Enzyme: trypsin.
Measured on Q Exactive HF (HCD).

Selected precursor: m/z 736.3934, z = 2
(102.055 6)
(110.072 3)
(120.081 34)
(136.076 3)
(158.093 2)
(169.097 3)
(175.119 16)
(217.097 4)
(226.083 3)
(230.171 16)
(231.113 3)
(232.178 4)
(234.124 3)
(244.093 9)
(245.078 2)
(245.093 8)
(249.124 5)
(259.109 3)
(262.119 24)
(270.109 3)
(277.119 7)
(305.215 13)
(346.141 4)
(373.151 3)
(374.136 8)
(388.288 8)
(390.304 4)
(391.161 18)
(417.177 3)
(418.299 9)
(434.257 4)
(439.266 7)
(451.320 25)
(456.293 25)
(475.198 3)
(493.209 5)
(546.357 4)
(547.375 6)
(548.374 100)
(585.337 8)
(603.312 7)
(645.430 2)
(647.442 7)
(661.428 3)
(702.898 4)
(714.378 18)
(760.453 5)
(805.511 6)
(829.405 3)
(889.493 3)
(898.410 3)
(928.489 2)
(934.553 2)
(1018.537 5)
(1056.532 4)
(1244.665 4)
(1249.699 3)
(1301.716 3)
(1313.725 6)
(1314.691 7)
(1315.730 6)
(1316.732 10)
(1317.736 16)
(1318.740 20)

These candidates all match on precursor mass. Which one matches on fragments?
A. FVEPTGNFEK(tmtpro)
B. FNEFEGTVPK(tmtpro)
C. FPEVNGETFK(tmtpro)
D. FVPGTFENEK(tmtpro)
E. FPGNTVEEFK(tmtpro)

The peptide is FNEFEGTVPK(tmtpro) (B). The counts of b and y ions that match are 1 for A, 7 for B, 1 for C, 1 for D and 1 for E.

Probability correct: 99%
Annotation: y1 451.320, y2 548.374, y3 647.442, y5 805.511, y6 934.553, b2 262.119, b3 391.161, b2-NH3 245.093, b3-H2O 373.151, b3-NH3 374.136, a2 234.124, int NE-H2O 226.083, int NE 244.093, int EF-CO 249.124, int EF-H2O 259.109, int EF 277.119, immonium E 102.055, immonium F 120.081, whole tag 305.215